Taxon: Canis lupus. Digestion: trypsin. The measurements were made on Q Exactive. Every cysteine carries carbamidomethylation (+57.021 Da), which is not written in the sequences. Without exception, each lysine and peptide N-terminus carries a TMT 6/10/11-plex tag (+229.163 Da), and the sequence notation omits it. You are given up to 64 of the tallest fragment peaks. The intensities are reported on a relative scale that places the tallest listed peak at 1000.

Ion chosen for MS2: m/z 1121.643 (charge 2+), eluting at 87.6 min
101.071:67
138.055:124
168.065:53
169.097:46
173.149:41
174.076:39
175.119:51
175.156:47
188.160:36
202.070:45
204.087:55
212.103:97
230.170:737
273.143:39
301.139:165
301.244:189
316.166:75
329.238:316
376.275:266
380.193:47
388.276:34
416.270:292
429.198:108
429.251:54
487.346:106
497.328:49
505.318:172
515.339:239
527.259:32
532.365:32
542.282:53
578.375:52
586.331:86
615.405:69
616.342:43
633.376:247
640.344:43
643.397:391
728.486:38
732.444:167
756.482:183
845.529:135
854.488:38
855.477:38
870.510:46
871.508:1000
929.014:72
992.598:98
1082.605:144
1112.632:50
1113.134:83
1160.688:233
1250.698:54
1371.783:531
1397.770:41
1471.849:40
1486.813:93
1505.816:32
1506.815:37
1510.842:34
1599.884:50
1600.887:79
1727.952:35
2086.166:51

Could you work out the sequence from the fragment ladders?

Precursor m/z = 1121.643, charge = 2+, neutral mass = 2241.271 Da.

y-ion series, C-terminus onward, starting at 19.018 (water plus a proton):
y1 376.275: +357.257 = K(+229.16)
y2 505.318: +129.043 = E
y3 633.376: +128.058 = Q
y4 732.444: +99.068 = V
y5 845.529: +113.085 = L/I
y6 992.598: +147.069 = F
y8 1160.688: +168.090 = a gap, perhaps A + P
y10 1371.783: +211.095 = a gap, perhaps N + P
y11 1486.813: +115.030 = D
y12 1599.884: +113.071 = L/I
y13 1727.952: +128.068 = Q
From the last y ion to the whole peptide (MH+): 514.33 = a gap, perhaps V + W, after taking off the terminal +229.16

The b-ion series, read from the N-terminus, with a start of 1.007 (one proton):
b1 329.238: +328.231 = V with the terminal +229.16
b2 416.270: +87.032 = S
b3 515.339: +99.069 = V
b4 643.397: +128.058 = Q
b5 756.482: +113.085 = L/I
b6 871.508: +115.026 = D
b8 1082.605: +211.097 = a gap, perhaps N + P
b10 1250.698: +168.093 = a gap, perhaps A + P
b11 1397.770: +147.072 = F
b12 1510.842: +113.072 = L/I

What the steps support is VSVQLD(211.097 Da)(168.093 Da)FLVQEK; they leave the rest open. L is written for L/I.

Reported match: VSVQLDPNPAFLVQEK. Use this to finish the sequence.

211.097 Da is PN, whose residues add up to 211.096.
168.093 Da is PA, whose residues add up to 168.090.
The whole peptide comes to 2241.277 Da, against 2241.271 measured.

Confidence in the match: 99%
Peak identities:
| m/z | ion |
|---|---|
| 101.07 | imm(Q) |
| 169.10 | int. PA |
| 212.10 | int. PN |
| 230.17 | intact tag |
| 301.24 | a1+ |
| 316.17 | int. PAF |
| 329.24 | b1+ |
| 376.28 | y1+ |
| 380.19 | int. PNPA |
| 388.28 | a2+ |
| 416.27 | b2+ |
| 429.25 | int. PAFL |
| 487.35 | a3+ |
| 497.33 | b3-H2O+ |
| 505.32 | y2+ |
| 515.34 | b3+ |
| 527.26 | int. PNPAF |
| 615.41 | a4+ |
| 633.38 | y3+ |
| 640.34 | int. PNPAFL |
| 643.40 | b4+ |
| 728.49 | a5+ |
| 732.44 | y4+ |
| 756.48 | b5+ |
| 845.53 | y5+ |
| 854.49 | b6-NH3+ |
| 855.48 | y13-H2O++ |
| 871.51 | b6+ |
| 992.60 | y6+ |
| 1082.61 | b8+ |
| 1112.63 | p-H2O++ |
| 1113.13 | p-NH3++ |
| 1160.69 | y8+ |
| 1250.70 | b10+ |
| 1371.78 | y10+ |
| 1397.77 | b11+ |
| 1486.81 | y11+ |
| 1510.84 | b12+ |
| 1599.88 | y12+ |
| 1600.89 | y12+ iso1 |
| 1727.95 | y13+ |